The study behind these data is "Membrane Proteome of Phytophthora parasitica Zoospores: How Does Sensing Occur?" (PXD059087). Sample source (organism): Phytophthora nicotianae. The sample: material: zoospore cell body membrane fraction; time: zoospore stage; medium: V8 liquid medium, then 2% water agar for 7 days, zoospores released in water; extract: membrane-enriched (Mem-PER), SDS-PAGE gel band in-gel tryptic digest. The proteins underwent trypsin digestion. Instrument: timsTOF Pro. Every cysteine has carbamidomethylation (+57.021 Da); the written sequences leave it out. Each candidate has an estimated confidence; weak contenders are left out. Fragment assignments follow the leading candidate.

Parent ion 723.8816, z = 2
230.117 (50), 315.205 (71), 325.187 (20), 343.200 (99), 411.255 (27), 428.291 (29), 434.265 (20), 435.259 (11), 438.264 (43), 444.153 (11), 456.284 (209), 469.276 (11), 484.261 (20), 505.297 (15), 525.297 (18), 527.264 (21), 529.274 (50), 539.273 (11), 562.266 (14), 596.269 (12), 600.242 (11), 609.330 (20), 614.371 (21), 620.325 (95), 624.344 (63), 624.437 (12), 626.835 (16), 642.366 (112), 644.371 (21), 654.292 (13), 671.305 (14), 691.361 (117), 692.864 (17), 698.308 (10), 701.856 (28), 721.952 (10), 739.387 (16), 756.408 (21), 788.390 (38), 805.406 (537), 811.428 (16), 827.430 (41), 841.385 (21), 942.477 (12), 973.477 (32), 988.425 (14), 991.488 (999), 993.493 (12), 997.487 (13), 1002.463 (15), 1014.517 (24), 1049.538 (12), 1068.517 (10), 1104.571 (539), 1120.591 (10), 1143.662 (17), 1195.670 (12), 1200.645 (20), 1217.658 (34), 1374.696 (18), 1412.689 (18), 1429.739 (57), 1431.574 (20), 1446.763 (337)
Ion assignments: 434.265 y4 | 505.297 y5 | 620.325 y6 | 691.361 y7 | 805.406 y8 | 991.488 y9 | 1104.571 y10 | 1217.658 y11 | 609.330 y11^2 | 230.117 b3 | 343.200 b4 | 456.284 b5 | 642.366 b6 | 756.408 b7 | 827.430 b8 | 942.477 b9 | 788.390 y8-NH3 | 973.477 y9-H2O | 1200.645 y11-NH3 | 325.187 b4-H2O | 438.264 b5-H2O | 624.344 b6-H2O | 739.387 b7-NH3 | 315.205 a4 | 428.291 a5 | 614.371 a6 | 1446.763 p
Putative IDs:
1. TGAILWNADASTVK - 99%
Precursor error: -1.9 ppm | Matched intensity: 85% | Cleavages seen: 8 of 13 | Observed mass: 1445.749 Da | Stretches of unproven order: T1-A3, S11-K14